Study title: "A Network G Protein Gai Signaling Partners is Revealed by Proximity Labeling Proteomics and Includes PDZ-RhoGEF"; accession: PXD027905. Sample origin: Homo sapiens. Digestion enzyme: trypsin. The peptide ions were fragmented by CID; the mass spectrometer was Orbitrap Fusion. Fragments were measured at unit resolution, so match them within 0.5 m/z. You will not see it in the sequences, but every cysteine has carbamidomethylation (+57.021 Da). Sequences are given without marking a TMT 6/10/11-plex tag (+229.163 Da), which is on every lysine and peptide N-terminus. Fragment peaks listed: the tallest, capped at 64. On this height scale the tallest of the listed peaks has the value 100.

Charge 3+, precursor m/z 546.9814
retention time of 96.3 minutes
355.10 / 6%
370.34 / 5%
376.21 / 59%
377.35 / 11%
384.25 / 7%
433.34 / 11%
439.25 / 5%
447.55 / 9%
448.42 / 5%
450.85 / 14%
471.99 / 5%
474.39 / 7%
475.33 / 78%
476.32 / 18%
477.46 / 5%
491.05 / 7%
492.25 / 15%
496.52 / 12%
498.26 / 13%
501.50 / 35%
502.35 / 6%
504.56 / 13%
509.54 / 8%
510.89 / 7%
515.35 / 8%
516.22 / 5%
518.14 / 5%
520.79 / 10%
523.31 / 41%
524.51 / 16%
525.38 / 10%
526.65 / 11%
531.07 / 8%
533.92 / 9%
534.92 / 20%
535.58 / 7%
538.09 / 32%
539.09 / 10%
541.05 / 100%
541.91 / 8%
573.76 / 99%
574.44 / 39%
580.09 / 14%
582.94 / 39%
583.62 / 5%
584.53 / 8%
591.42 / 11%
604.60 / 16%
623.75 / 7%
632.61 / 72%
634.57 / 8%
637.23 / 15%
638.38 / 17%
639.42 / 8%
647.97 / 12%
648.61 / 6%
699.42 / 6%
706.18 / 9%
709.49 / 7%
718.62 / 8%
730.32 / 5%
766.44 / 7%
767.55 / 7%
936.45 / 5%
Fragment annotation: 376.21: y1 +K, 475.33: y2 +V, 638.38: y3 +Y, 604.60: y10(2+), 450.85: b8(2+), 501.50: b9(2+) +T, 582.94: b10(2+) +Y, 632.61: b11(2+) +V, 492.25: b9-H2O(2+), 573.76: b10-H2O(2+), 541.05: p-H2O(3+), 377.35: y1+i, 476.32: y2+i, 639.42: y3+i
Candidates:
1) MAATPGAATYVK 99%
Calculated monoisotopic mass: 1637.9217 Da
Precursor mass error: +0.4 ppm
Matched intensity: 53%
Cleavages seen: 5 of 11
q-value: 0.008
Taxon: Homo sapiens